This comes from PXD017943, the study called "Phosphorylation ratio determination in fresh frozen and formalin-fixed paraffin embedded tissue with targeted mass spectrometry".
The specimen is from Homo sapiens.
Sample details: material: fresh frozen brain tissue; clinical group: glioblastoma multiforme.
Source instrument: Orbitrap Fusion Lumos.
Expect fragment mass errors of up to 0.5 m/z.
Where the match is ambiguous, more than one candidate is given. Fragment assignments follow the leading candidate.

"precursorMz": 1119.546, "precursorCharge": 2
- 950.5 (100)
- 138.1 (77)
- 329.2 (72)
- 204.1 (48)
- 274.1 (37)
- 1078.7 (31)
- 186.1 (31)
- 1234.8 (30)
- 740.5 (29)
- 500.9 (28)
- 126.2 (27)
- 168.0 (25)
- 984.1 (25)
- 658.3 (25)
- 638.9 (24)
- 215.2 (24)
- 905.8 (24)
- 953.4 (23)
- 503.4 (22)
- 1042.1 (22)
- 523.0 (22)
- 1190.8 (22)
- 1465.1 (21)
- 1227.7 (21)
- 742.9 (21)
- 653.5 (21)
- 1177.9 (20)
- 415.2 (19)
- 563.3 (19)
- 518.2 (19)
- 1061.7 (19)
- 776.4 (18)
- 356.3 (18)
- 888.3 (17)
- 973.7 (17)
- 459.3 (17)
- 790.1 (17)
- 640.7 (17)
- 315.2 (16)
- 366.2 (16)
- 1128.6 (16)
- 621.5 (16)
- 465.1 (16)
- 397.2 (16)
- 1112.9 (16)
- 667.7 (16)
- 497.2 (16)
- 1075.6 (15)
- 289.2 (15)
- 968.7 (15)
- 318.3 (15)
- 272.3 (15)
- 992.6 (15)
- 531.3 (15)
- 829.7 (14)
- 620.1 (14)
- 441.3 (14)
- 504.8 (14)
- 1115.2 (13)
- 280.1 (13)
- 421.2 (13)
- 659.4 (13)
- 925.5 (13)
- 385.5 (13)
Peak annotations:
* 950.5 = y10
* 329.2 = y3
* 1078.7 = y12
* 1234.8 = y14
* 740.5 = y8
* 215.2 = y2-NH3
* 1190.8 = b13-H3PO4
* 1465.1 = y16
* 653.5 = y7
* 1177.9 = y13
* 1061.7 = b10 or y12-NH3
* 776.4 = y17++
* 315.2 = b2
* 318.3 = b3-H3PO4
Shortlist:
- S(ph)FTLASSETGVGAPISGPGIPGR	60%
- SFT(ph)LASSETGVGAPISGPGIPGR	15%
- SFTLAS(ph)SETGVGAPISGPGIPGR	10%
- SFTLASS(ph)ETGVGAPISGPGIPGR	5%
Source protein: Chitinase-3-like protein 1 (CHI3L1, P36222)
Residues: 264-286
Species: Homo sapiens